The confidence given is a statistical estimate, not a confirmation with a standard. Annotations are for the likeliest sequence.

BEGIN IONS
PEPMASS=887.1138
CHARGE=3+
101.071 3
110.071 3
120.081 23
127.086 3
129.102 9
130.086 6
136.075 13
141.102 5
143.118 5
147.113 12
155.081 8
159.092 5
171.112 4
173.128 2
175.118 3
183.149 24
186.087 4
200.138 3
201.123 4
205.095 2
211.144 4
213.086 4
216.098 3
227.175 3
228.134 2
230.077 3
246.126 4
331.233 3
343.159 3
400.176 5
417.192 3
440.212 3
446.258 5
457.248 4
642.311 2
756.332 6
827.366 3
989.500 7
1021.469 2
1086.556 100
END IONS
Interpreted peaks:
m/z 147.113: y1
m/z 331.233: y3
m/z 446.258: y4
m/z 989.500: y9
m/z 1086.556: y10
m/z 171.112: b2
m/z 1021.469: b10
m/z 129.102: y1-H2O
m/z 130.086: y1-NH3
m/z 143.118: a2
m/z 127.086: internal PG-CO
m/z 155.081: internal PG
m/z 183.149: internal PI-CO
m/z 186.087: internal GQ
m/z 205.095: internal GF
m/z 211.144: internal PI
m/z 213.086: internal DP
m/z 216.098: internal QS
m/z 228.134: internal GIG
m/z 230.077: internal GGD
m/z 343.159: internal IGGD
m/z 101.071: Q immonium
m/z 120.081: F immonium
Possible peptides:
1. LGFGQSTC(cam)IGIGGDPIPGMNQIDALK | 90%
Modified residues: carbamidomethylation on C8
Monoisotopic mass: 2658.3146 Da
Error: +1.9 ppm
Neutral mass: 2658.320 Da

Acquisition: Enzyme used for proteolysis: trypsin. Measured on Q Exactive. The software merged each recognised isotope cluster into one peak at charge 1.